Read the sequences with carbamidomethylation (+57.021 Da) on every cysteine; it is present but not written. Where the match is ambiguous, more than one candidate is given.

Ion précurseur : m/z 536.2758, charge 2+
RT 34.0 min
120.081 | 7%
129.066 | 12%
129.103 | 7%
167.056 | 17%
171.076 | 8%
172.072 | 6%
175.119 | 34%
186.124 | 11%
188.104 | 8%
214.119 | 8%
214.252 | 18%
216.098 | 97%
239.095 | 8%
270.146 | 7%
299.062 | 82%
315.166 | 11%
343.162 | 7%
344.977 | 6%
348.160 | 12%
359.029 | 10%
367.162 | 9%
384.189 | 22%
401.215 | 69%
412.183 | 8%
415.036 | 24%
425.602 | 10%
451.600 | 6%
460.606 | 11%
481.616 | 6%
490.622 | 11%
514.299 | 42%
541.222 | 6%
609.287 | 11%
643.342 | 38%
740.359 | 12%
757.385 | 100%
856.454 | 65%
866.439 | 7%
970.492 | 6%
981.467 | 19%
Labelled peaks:
175.119: y1
401.215: y3
514.299: y4
643.342: y5
757.385: y6
856.454: y7
970.492: y8
216.098: b2
315.166: b3
384.189: y3-17
740.359: y6-17
412.183: b4-17
541.222: b5-17
188.104: a2
186.124: int(NV-28)
214.119: int(NV)
343.162: int(VNE)
Likeliest peptide: TNVNEIPER, 99%
Modifications: none; Elemental formula: C44H74N14O17; Precursor mass error: +1.3 ppm; Share of listed intensity explained: 63%; Bond coverage: 7 of 8; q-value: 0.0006; Protein's organism: Stylophora pistillata; Residues the ladder does not order: P7-E8

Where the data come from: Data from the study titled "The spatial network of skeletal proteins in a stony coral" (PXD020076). Taxon: Stylophora pistillata. Sample details: material: skeleton (cleaned skeletal powder); treatment: BS3 cross-linking; extract: EDTA-soluble skeletal organic matrix. The digest was prepared with trypsin. Which instrument? Q Exactive HF.